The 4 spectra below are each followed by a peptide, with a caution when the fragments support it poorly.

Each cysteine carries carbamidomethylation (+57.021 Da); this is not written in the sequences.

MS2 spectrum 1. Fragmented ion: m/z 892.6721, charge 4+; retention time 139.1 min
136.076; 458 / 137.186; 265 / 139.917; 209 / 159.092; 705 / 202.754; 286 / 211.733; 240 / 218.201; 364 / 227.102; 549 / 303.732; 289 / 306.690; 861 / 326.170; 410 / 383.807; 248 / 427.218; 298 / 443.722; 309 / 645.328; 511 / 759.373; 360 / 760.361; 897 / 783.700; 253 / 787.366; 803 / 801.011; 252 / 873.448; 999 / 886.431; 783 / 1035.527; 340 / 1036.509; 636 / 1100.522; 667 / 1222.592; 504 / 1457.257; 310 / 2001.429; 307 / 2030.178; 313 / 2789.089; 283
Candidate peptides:
  TPEVTCVVVDVSQDDPEVQFTWYIN(deam)NEQVR: probable, 85%
Order not shown by the fragments: T1-V4, T5-V7, V9-D10, V11-T21, N26-R30
Peaks accounted for:
136.076,immonium Y
159.092,immonium W
227.102,int PE
326.170,int PEV
427.218,b4
645.328,y5
759.373,a7
760.361,y6
787.366,b7
873.448,y7
886.431,b8
1036.509,y8
1100.522,b10
1222.592,y9

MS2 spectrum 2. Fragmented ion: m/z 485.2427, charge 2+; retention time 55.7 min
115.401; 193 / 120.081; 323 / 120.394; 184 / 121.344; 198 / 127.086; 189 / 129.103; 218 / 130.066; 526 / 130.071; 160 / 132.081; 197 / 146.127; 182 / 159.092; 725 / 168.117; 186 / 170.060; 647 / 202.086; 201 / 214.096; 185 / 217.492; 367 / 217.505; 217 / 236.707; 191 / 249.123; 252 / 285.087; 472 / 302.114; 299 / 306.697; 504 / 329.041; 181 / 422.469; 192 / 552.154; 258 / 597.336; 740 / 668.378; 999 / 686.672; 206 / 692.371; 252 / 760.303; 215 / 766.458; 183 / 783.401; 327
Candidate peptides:
  WDAPLRDP: favoured, 80%
Peaks accounted for:
159.092,immonium W
302.114,b2
597.336,y5
668.378,y6
783.401,y7

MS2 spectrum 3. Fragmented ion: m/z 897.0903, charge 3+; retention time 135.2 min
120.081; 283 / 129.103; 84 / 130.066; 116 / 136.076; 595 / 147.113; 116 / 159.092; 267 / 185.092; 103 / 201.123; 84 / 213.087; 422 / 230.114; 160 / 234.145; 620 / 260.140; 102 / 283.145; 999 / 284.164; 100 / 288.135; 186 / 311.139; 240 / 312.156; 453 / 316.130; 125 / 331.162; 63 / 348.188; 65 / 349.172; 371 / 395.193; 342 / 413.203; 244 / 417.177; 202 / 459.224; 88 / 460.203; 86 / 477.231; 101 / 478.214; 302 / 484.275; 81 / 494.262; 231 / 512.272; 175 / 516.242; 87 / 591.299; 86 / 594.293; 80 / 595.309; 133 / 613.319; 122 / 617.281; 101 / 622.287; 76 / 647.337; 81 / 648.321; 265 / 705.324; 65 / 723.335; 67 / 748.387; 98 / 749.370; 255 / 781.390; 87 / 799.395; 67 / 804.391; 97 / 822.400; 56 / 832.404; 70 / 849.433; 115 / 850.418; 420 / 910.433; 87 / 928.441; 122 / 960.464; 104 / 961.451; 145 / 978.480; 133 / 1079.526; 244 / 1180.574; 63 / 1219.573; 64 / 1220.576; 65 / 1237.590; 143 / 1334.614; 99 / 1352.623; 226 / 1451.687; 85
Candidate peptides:
  YFPDVTVTWEVDGTTQTTGIEN(deam)SK: secure, 98%
Order not shown by the fragments: Y1-F2, P3-V5, T8-E10
Peaks accounted for:
120.081,immonium F
129.103,y1-H2O
136.076,immonium Y
147.113,y1
159.092,immonium W
185.092,int PD-CO
201.123,int VT
213.087,int PD
230.114,int TQ
234.145,y2
260.140,int TW-CO
283.145,a2
288.135,int TW
311.139,b2
312.156,int PDV
316.130,int WE
331.162,y3-H2O
349.172,y3
413.203,int PDVT
417.177,int TWE
459.224,int FPDV
460.203,y4-H2O
478.214,y4
512.272,int PDVTV
516.242,int VTWE
591.299,y5
594.293,a5
613.319,int PDVTVT
622.287,b5
648.321,y6
705.324,b6-H2O
723.335,b6
749.370,y7
804.391,b7-H2O
822.400,b7
832.404,y8-H2O
850.418,y8
960.464,y9-H2O
961.451,y9-NH3
978.480,y9
1079.526,y10
1180.574,y11
1219.573,y12-H2O
1220.576,b10-H2O
1237.590,y12
1334.614,y13-H2O
1352.623,y13
1451.687,y14

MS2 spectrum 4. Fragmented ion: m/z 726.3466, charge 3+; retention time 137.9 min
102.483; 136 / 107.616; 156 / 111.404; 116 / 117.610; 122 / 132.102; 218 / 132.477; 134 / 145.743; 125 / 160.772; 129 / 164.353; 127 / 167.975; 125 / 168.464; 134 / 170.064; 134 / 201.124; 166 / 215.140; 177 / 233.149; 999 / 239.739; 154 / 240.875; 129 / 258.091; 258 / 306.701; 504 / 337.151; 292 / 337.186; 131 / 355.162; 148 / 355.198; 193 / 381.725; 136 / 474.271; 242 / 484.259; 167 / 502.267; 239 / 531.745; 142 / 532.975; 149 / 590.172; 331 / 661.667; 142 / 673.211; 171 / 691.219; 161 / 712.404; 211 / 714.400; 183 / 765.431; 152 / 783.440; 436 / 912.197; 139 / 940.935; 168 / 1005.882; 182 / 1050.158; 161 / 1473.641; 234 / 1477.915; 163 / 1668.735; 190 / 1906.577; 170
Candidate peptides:
  APSVFPLAPCCGDTPSSTVTL: probable, 90%
Order not shown by the fragments: A1-V4, P6-L7, P9-T14, P15-V19
Peaks accounted for:
132.102,y1
215.140,y2-H2O
233.149,y2
337.186,b4-H2O
355.198,b4
474.271,a5
484.259,b5-H2O
502.267,b5
590.172,int PCCGD
691.219,int PCCGDT
712.404,b7
765.431,b8-H2O
783.440,b8
1473.641,b14

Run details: The sample was obtained from Homo sapiens. Identification of protein interaction partners of the p73 isoform TAp73α. SaOS-2 osteosarcoma cells expressing TAp73α or control cells were lysed and p73 complexes were co-immunoprecipitated with an anti-p73 antibody, then analysed by LC-MS/MS in duplicate. The digesting enzyme was trypsin. Acquired on Q Exactive HF with HCD.